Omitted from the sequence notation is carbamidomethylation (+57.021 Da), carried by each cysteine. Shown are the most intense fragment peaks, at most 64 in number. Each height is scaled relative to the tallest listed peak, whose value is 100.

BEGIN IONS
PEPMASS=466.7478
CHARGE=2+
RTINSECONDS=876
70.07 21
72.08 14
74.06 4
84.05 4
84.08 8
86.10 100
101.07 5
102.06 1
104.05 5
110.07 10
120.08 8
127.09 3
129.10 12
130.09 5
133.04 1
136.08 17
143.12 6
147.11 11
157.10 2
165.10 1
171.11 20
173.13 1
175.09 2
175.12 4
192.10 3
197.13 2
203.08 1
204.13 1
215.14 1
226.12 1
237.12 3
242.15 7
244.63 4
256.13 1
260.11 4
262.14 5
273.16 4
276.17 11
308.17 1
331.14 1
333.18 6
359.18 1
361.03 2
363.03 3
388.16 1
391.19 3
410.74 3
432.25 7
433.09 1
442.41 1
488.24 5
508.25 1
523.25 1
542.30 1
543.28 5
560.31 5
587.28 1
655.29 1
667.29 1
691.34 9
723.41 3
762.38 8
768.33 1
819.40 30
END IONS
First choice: LGAMQVADK
Confidence: 0.99
Could also be: none found
Mods: none
Theoretical neutral mass: 931.4797 Da
Mass error: +1.4 ppm
Taxon: Homo sapiens
Order not fixed by the main ion series: none
Ions assigned: 147.11 y1; 262.14 y2; 333.18 y3; 432.25 y4; 560.31 y5; 691.34 y6; 762.38 y7; 819.40 y8; 171.11 b2; 242.15 b3; 129.10 y1-H2O; 130.09 y1-NH3; 542.30 y5-H2O; 543.28 y5-NH3; 143.12 a2; 175.09 AM-CO internal; 203.08 AM internal; 260.11 MQ internal; 331.14 AMQ internal; 359.18 MQV internal; 388.16 GAMQ internal; 72.08 immonium V; 84.05 immonium Q-NH3; 84.08 immonium K-NH3; 86.10 immonium L/I; 101.07 immonium Q; 104.05 immonium M

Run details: The sample under study is from Homo sapiens. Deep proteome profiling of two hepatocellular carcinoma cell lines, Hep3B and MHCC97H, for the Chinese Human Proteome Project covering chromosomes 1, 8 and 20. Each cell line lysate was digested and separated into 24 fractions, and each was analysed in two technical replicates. Conditions of this sample: run type: fraction series; strain: Hep3B; material: cells; health: hepatocellular carcinoma; method: Q Exactive, data-dependent LC-MS/MS; fraction: fraction 24. How were the ions fragmented? By HCD.